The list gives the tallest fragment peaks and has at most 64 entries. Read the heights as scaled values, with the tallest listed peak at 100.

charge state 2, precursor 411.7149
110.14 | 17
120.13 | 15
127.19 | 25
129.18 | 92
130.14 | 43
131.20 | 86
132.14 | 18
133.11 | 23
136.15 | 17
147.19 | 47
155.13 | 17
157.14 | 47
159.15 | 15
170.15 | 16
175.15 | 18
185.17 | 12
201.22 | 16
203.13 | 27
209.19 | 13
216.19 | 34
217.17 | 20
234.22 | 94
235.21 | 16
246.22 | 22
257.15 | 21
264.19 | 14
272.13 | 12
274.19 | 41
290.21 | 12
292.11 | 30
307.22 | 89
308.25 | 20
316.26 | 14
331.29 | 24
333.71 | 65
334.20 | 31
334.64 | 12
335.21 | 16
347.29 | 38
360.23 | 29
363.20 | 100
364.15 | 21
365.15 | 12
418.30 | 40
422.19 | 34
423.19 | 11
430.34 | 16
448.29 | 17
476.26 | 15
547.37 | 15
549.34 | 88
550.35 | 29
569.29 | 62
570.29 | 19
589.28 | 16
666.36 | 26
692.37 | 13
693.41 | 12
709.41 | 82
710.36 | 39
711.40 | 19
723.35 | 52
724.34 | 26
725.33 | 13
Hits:
1) LC[Carbamidomethyl]MAISK: near certain
Formula: C34H63N9O10S2 | Theoretical neutral mass: 821.4139 Da | Error: +1.6 ppm | Intensity explained: 33% | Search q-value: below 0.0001 | Taxon: Nitrosopumilus maritimus | Precursor neutral mass: 821.415 Da
Peaks accounted for: 147.19 is y1, 234.22 is y2, 347.29 is y3, 418.30 is y4, 549.34 is y5, 709.41 is y6, 274.19 is b2, 476.26 is b4, 589.28 is b5, 129.18 is y1-H2O, 692.37 is y6-NH3, 246.22 is a2, 550.35 is y5 M+1, 710.36 is y6 M+1

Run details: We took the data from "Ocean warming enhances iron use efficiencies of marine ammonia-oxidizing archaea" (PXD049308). Biological source: Nitrosopumilus maritimus SCM1. Sample details: strain: SCM1; material: whole cells; medium: trace metal clean medium with 1 mM ammonia. The proteins underwent trypsin digestion. The instrument in this experiment was Orbitrap Fusion. Fragment m/z values are accurate only to about 0.5.